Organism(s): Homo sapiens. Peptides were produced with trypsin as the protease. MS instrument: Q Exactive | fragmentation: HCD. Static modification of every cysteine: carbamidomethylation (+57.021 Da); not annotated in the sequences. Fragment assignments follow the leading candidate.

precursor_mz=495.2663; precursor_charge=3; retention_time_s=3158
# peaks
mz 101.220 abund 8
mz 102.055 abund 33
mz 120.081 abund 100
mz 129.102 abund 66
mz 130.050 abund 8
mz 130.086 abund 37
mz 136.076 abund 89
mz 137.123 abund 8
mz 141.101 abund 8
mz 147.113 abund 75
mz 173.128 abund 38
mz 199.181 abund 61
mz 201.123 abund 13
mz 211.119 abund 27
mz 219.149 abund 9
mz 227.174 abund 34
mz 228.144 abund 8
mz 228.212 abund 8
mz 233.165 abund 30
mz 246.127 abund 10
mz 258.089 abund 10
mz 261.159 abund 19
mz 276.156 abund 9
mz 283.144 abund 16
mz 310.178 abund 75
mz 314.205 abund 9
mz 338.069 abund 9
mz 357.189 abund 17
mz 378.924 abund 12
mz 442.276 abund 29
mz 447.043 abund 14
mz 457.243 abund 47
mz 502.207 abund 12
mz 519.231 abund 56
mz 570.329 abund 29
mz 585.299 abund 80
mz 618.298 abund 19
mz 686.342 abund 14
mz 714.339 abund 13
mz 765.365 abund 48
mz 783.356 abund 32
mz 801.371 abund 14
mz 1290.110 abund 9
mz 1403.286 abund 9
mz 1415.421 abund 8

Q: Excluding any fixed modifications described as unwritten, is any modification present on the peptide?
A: No modifications to list.

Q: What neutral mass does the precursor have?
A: Neutral mass: 1482.777 Da; formula: (m/z − 1.00728) × 3.

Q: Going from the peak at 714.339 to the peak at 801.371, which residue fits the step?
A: Taking the difference yields 87.032, in agreement with serine (S), residue mass 87.032.

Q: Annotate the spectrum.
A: 147.113 y1, 310.178 y2, 457.243 y3, 570.329 y4, 228.144 b2, 357.189 b3, 585.299 b5, 714.339 b6, 801.371 b7, 129.102 y1-H2O, 130.086 y1-NH3, 211.119 b2-NH3, 783.356 b7-H2O, 686.342 a6, 173.128 int SL-CO, 199.181 int LI-CO, 201.123 int SL, 227.174 int LI, 233.165 int IF-CO, 261.159 int IF, 314.205 int SLI, 102.055 immonium E, 120.081 immonium F, 136.076 immonium Y

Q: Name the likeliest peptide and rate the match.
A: AREIDESLIFYK
Estimated confidence: 99%